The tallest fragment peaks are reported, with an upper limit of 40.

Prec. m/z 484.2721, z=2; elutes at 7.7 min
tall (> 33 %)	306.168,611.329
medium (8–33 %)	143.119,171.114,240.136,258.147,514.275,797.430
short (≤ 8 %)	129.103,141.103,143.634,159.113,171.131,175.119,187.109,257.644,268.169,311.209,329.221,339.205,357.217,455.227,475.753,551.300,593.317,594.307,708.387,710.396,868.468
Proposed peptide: VASVPPQGGR
Chance of being right: 99%
Theoretical neutral mass: 966.5247 Da
Intensity explained: 92%
Bonds covered: 6 of 9
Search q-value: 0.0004
Neutral mass: 966.530 Da
Peptide ends: one end was not made by the enzyme
Marked peaks:
611.329 → y6
306.168 → y6^2
797.430 → y8
240.136 → b3-H2O
171.114 → b2
258.147 → b3
514.275 → y5
143.119 → a2
339.205 → b4-H2O
868.468 → y9
159.113 → internal-SV-CO
329.221 → a4
594.307 → y6-NH3
710.396 → y7
257.644 → y5^2
175.119 → y1
357.217 → b4
187.109 → internal-SV

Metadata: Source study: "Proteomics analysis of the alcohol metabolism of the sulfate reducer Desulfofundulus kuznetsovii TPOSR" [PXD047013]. The sample was prepared from Desulfofundulus sp. TPOSR. Conditions of this sample: strain: TPOSR (DSM 110707); genome: GCF_011393055.1; material: cells; time: mid-exponential phase. Digestion enzyme: trypsin. Acquired on Orbitrap Exploris 480 with HCD.